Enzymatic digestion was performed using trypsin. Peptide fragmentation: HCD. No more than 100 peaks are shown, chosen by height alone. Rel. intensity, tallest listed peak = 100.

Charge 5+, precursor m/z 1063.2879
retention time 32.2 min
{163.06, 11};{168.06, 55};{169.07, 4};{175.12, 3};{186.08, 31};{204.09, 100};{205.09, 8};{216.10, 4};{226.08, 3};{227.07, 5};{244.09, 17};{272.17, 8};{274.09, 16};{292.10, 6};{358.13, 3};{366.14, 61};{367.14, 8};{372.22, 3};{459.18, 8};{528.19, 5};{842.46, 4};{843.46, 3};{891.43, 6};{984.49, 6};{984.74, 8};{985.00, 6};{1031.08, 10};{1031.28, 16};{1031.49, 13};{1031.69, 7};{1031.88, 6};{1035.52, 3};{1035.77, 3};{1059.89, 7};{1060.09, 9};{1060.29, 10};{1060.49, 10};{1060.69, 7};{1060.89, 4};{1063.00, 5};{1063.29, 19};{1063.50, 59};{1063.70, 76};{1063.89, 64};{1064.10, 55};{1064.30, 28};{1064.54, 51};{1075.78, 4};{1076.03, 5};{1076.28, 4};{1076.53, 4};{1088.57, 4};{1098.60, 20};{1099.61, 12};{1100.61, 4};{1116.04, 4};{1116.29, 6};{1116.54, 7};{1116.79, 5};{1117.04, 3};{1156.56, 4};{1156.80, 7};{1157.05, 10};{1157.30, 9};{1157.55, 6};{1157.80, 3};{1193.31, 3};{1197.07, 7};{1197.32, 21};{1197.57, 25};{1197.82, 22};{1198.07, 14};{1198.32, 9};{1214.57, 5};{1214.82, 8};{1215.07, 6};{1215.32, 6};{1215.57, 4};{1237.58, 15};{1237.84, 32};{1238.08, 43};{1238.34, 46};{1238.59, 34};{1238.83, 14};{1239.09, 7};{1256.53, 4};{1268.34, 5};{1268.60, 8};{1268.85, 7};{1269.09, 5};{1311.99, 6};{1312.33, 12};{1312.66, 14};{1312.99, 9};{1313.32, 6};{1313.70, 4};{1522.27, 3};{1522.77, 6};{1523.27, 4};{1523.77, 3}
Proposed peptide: DQNTPVVHPPPTPGSC(+57.02)GHGGVVNISKPSVVQLNWR with an N-glycan of about 1582 Da, composition not settled - probable, 90%
Observed mass: 5311.403 Da
Fragment annotation:
175.12  y1
1098.60  y9
244.09  b2
358.13  b3
459.18  b4
891.43  b8
226.08  b2-H2O
227.07  b2-NH3
216.10  a2
168.06  HexNAc-2H2O oxonium
186.08  HexNAc-H2O oxonium
204.09  HexNAc oxonium
366.14  HexHexNAc oxonium
528.19  Hex2HexNAc oxonium
1116.04  Y4^4+
1156.56  Y5^4+
1311.99  Y1^3+
1063.29  prec^5+
169.07  HexNAc-2H2O oxonium M+1
205.09  HexNAc oxonium M+1
367.14  HexHexNAc oxonium M+1
1063.50  prec^5+ M+1
1063.70  prec^5+ M+2
1063.89  prec^5+ M+3
1099.61  y9 M+1
1100.61  y9 M+2
1116.29  Y4^4+ M+1
1116.54  Y4^4+ M+2
1116.79  Y4^4+ M+3
1156.80  Y5^4+ M+1
1157.05  Y5^4+ M+2
1157.30  Y5^4+ M+3
1312.33  Y1^3+ M+1
1312.66  Y1^3+ M+2
1312.99  Y1^3+ M+3